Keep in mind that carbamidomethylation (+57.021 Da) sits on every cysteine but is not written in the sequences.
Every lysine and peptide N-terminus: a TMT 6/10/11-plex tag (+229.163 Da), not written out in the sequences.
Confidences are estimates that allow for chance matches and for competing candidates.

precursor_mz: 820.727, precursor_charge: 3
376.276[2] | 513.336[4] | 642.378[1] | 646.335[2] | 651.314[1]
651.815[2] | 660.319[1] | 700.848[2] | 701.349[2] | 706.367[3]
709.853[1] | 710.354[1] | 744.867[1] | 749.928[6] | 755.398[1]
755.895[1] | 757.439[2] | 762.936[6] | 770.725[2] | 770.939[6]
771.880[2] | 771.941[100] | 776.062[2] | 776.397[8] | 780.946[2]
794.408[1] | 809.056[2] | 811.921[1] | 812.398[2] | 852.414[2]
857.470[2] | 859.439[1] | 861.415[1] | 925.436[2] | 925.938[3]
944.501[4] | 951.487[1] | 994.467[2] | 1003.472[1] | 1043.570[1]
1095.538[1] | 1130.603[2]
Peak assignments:
- y1, 376.276
- y2, 513.336
- y3, 642.378
- y5, 857.470
- y6, 944.501
- y7, 1043.570
- y8, 1130.603
- y11²⁺, 706.367
- y12²⁺, 755.895
- b4, 646.335
- b6-H3PO4, 852.414
- b7-H3PO4, 951.487
- b9-H3PO4, 1095.538
- b11-H3PO4²⁺, 660.319
- b12-H3PO4²⁺, 709.853
- b16-H3PO4²⁺, 925.436
- b12-H3PO4²⁺ M+1, 710.354
- b16-H3PO4²⁺ M+1, 925.938
Peptide: NSSQHS(ph)VGSHSVSSQEHK - probable
Mods: phosphorylation on S6
Monoisotopic mass: 2459.1596 Da
Matched intensity: 18%
Bonds covered: 10 of 17
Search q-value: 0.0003
From protein: Uncharacterized protein (PF3D7_0702500, Q8IC42)
Protein positions: 159-176
Organism: Plasmodium falciparum
Neutral mass: 2459.159 Da

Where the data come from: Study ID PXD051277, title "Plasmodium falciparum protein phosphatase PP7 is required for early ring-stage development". Sample from Plasmodium falciparum 3D7. The digesting enzyme was trypsin. Note that the data were acquired on Orbitrap Eclipse with CID fragmentation.